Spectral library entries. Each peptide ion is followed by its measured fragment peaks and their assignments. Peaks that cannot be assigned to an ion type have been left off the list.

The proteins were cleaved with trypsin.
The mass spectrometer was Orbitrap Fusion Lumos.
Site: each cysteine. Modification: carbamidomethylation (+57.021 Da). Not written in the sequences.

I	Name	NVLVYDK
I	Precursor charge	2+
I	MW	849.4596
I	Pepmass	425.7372
m/z | intensità | assegnazione
---: | ---: | ---:
129.102 | 182 | y1-H2O
130.086 | 116 | y1-NH3
136.075 | 129 | imm(Y)
147.113 | 299 | y1
185.165 | 199 | int. VL-CO
186.123 | 999 | a2
213.159 | 181 | int. VL
214.118 | 179 | b2
244.128 | 52 | y2-H2O
245.114 | 24 | y2-NH3
251.103 | 32 | int. YD-CO
262.139 | 493 | y2
279.097 | 53 | int. YD
310.176 | 20 | b3-NH3
327.203 | 25 | b3
378.165 | 33 | int. VYD
407.192 | 35 | y3-H2O
524.272 | 318 | y4
637.353 | 402 | y5
736.422 | 21 | y6
END
How sure: 0.98